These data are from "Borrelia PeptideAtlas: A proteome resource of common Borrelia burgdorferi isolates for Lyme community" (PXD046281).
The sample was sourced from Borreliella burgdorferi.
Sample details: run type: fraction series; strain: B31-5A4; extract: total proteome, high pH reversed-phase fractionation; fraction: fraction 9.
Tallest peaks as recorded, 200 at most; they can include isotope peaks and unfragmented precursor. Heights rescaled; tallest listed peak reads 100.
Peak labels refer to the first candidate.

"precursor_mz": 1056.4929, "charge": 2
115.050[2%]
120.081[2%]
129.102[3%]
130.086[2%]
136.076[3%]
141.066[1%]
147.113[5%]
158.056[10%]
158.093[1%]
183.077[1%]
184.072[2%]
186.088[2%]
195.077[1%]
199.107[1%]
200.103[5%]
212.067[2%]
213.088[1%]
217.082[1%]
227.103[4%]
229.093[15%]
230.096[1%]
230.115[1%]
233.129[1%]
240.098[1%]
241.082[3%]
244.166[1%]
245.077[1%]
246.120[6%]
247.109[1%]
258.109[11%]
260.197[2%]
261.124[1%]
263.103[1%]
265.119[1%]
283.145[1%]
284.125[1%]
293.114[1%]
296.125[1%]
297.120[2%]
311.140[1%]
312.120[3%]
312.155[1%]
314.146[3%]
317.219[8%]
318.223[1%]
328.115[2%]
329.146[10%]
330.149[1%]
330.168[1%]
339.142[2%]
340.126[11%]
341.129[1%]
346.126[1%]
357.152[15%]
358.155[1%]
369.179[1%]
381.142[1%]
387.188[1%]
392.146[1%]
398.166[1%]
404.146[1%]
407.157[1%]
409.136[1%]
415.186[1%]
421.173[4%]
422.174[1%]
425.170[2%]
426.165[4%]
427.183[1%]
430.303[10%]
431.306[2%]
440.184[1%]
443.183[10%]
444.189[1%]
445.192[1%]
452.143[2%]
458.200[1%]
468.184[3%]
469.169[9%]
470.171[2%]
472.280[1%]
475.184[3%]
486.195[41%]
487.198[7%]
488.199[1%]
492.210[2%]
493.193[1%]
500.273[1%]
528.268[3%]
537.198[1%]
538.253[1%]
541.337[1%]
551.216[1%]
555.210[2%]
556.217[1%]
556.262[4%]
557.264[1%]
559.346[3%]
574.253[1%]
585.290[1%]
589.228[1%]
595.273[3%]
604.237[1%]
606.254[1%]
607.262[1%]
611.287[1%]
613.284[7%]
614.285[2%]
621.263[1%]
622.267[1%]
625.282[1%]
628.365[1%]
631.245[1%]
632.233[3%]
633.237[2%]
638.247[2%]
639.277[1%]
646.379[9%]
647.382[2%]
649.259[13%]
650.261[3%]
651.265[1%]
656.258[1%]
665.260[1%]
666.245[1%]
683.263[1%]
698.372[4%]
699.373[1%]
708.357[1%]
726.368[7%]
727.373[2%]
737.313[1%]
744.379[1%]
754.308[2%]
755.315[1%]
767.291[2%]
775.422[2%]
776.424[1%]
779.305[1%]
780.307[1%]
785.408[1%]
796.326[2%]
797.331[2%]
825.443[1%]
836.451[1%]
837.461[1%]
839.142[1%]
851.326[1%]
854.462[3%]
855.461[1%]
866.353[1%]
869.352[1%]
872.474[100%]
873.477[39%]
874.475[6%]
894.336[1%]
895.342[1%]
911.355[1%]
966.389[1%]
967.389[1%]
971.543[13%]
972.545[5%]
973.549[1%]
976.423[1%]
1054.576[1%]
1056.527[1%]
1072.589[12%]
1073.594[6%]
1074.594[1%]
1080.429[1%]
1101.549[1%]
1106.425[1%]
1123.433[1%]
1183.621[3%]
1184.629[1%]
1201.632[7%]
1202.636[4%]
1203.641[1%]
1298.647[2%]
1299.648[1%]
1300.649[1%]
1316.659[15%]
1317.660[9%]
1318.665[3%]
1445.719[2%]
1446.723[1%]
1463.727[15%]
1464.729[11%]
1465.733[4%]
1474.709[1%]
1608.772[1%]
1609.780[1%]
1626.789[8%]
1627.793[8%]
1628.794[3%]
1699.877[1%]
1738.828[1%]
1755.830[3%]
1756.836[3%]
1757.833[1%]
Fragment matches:
- y1, 147.113
- y2, 260.197
- y3, 317.219
- y4, 430.303
- y5, 559.346
- y6, 646.379
- y7, 775.422
- y8, 872.474
- y9, 971.543
- y10, 1072.589
- y11, 1201.632
- y12, 1316.659
- y13, 1463.727
- y14, 1626.789
- y15, 1755.830
- y1-H2O, 129.102
- y1-NH3, 130.086
- y5-H2O, 541.337
- y6-H2O, 628.365
- y8-H2O, 854.462
- y10-H2O, 1054.576
- y11-H2O, 1183.621
- y12-H2O, 1298.647
- y13-H2O, 1445.719
- y14-H2O, 1608.772
- y14-NH3, 1609.780
- b9-H2O, 1123.433
- a3, 329.146
- internal PE-CO, 199.107
- internal AQ, 200.103
- internal ES, 217.082
- internal PE, 227.103
- internal QE-CO, 230.115
- internal QE-H2O, 240.098
- internal DE, 245.077
- internal QE, 258.109
- internal FD, 263.103
- internal EY-CO, 265.119
- internal YF-CO, 283.145
- internal EY, 293.114
- internal YF, 311.140
- internal ETV-H2O, 312.155
- internal DET-H2O, 328.115
- internal ETV, 330.168
- internal DET, 346.126
- internal SELG, 387.188
- internal FDE, 392.146
- internal QEY, 421.173
- internal EYF-H2O, 422.174
- internal YFD, 426.165
- internal EYF, 440.184
- internal PESE, 443.183
- internal DETV, 445.192
- internal AQEY, 492.210
- internal FDET, 493.193
- internal EYFD, 555.210
- internal PESEL, 556.262
- internal PESELG, 613.284
- Imm-F, 120.081
- Imm-Y, 136.076
- y3 isotope, 318.223
- a3 isotope, 330.149
- y4 isotope, 431.306
- internal PESE isotope, 444.189
- internal EYFD isotope, 556.217
- internal PESEL isotope, 557.264
- internal PESELG isotope, 614.285
- y6 isotope, 647.382
- y7 isotope, 776.424
- y8-H2O isotope, 855.461
- y8 isotope, 873.477
- y8 2nd isotope, 874.475
- y9 isotope, 972.545
- y9 2nd isotope, 973.549
- y10 isotope, 1073.594
- y10 2nd isotope, 1074.594
- y11-H2O isotope, 1184.629
- y11 isotope, 1202.636
- y11 2nd isotope, 1203.641
- y12-H2O isotope, 1299.648
- y12-H2O 2nd isotope, 1300.649
- y12 isotope, 1317.660
- y12 2nd isotope, 1318.665
- y13-H2O isotope, 1446.723
- y13 isotope, 1464.729
- y13 2nd isotope, 1465.733
- y14 isotope, 1627.793
- y14 2nd isotope, 1628.794
- y15 isotope, 1756.836
- y15 2nd isotope, 1757.833
Plausible peptides: {"(ac)-N(deam)AQEYFDETVPESELGIK": "highly likely"}
PTMs: acetylation on the N-terminus and deamidation on N1
Molecular formula: C93H138N20O36
Precursor mass error: +6.1 ppm
Explained intensity: 63%
Cleavages seen: 15 of 17
Observed mass: 2110.971 Da
Order taken from the database: N1-Q3